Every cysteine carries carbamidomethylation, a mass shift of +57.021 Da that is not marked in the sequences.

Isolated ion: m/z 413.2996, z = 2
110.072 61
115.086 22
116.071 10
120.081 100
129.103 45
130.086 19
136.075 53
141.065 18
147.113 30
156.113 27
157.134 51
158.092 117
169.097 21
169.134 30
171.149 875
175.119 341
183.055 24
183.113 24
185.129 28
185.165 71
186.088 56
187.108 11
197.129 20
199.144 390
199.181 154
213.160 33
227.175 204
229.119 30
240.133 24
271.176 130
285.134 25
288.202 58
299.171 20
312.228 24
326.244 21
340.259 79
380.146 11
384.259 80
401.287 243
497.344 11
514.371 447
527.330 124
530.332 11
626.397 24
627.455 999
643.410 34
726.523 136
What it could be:
#1 VVILLLR (prob. 35%)
#2 VVIILLR (prob. 30%)
#3 VVLLLLR (prob. 30%)
Mass alone cannot separate the I and L versions.
Observed mass: 824.585 Da
Fragment ions (best match): 627.455 = y5 | 171.149 = a2 | 514.371 = y4 | 199.144 = b2 | 175.119 = y1 | 401.287 = y3 | 227.175 = int IL | 199.181 = int IL-CO | 726.523 = y6 | 271.176 = y2-NH3 | 158.092 = y1-NH3 | 384.259 = y3-NH3 | 340.259 = int ILL | 185.165 = int VI-CO | 288.202 = y2 | 213.160 = int VI | 312.228 = b3 | 326.244 = int VIL | 497.344 = y4-NH3

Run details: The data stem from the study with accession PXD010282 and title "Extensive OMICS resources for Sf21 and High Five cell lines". Species listed for the study: Spodoptera frugiperda and Trichoplusia ni. Experimental condition: strain: Sf21; material: cells; extract: tryptic peptides, high pH reversed-phase prefractionated; method: MaxQuant Andromeda peak list, HCD FTMS. Digestion of the proteins employed trypsin. Fragment m/z values are singly charged equivalents where a charge could be assigned, and as recorded otherwise.